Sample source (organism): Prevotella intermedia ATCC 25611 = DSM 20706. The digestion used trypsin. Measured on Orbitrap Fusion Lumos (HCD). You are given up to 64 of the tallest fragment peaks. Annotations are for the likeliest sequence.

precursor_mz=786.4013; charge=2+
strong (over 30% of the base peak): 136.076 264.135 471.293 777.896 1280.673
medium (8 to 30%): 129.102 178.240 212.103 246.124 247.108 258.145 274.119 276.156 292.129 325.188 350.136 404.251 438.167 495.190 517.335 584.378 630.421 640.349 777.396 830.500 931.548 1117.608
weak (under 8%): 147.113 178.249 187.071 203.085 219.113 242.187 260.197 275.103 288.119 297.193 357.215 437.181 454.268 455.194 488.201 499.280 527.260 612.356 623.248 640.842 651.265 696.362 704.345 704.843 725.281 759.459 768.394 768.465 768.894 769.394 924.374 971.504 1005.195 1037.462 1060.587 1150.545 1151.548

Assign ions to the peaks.
* 147.11 = y1
* 276.16 = y2
* 404.25 = y3
* 517.34 = y4
* 630.42 = y5
* 759.46 = y6
* 830.50 = y7
* 931.55 = y8
* 1060.59 = y9
* 1117.61 = y10
* 1280.67 = y11
* 640.84 = y11++
* 292.13 = b2
* 455.19 = b3
* 129.10 = y1-H2O
* 258.15 = y2-H2O
* 274.12 = b2-H2O
* 275.10 = b2-NH3
* 437.18 = b3-H2O
* 438.17 = b3-NH3
* 495.19 = b4-NH3
* 623.25 = b5-H2O
* 725.28 = b6-NH3
* 924.37 = b8-H2O
* 1037.46 = b9-H2O
* 1150.55 = b10-H2O
* 704.35 = b12-H2O++
* 704.84 = b12-NH3++
* 264.14 = a2
* 777.40 = prec-H2O++
* 777.90 = prec-NH3++
* 187.07 = int. GE
* 242.19 = int. LK
* 288.12 = int. GET
* 350.14 = int. YGE
* 136.08 = Y immonium

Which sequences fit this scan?
QYYGETAEILKEK
How sure: 99%

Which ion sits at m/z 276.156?
m/z 276.156, ion y2, the last 2 residues (EK), charge 1+.

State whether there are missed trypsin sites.
The chain stayed uncut after K11, which makes 1.